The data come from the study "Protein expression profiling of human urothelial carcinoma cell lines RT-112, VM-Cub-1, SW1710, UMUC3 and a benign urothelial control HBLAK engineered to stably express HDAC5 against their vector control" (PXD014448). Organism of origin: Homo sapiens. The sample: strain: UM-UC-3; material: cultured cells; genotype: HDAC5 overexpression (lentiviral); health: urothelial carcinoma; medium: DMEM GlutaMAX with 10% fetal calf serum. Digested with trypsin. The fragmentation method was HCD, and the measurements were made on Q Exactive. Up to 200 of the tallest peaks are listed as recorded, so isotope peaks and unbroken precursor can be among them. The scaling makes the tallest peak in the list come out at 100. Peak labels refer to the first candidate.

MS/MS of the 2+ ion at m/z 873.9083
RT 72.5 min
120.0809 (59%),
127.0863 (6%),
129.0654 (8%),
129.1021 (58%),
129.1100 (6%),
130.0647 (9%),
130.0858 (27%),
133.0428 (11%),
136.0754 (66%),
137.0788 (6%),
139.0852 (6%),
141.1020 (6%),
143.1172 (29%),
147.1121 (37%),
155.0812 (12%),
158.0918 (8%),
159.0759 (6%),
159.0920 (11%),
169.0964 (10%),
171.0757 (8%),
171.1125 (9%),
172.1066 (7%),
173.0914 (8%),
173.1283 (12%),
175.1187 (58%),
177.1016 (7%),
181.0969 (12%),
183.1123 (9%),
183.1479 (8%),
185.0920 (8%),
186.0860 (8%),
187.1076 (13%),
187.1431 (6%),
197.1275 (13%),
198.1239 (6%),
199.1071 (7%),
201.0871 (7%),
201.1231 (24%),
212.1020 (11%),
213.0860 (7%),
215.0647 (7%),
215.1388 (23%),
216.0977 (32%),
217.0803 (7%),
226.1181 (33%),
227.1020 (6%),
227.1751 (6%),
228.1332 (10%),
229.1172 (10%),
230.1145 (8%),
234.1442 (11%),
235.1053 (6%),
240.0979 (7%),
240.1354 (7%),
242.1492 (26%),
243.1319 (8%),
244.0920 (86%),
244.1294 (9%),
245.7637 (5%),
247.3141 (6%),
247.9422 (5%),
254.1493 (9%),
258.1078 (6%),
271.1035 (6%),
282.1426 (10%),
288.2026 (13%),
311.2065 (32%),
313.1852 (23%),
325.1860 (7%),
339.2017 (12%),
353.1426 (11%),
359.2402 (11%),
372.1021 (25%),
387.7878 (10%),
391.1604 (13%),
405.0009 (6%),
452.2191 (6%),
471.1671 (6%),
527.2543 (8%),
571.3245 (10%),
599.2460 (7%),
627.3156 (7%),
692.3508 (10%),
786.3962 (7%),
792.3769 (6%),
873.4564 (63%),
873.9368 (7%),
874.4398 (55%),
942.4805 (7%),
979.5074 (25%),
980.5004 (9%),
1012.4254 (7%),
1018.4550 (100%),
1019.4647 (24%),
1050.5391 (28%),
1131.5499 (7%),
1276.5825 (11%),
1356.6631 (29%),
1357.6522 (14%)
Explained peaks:
1018.4550,y9
244.0920,b2
120.0809,imm. F
175.1187,y1
226.1181,internal PAG
216.0977,a2
1356.6631,y13
242.1492,internal AGI
1019.4647,y9 iso1
288.2026,y2
391.1604,b3
339.2017,internal PAGI
133.0428,imm. C(cam)
359.2402,y3
158.0918,y1-NH3
129.0654,b1
1131.5499,y10
Best hit: [Carbamidomethyl]-ADFPAGIPEC[Carbamidomethyl]GTDALR (prob. 0.85)
Mass error: -1.3 ppm
Bonds covered: 8 of 15
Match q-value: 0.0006
Protein match: Valine--tRNA ligase (VARS1, P26640)
Location: 908-923
Protein's organism: Homo sapiens
Order not shown by the fragments: P4-G6, P8-D13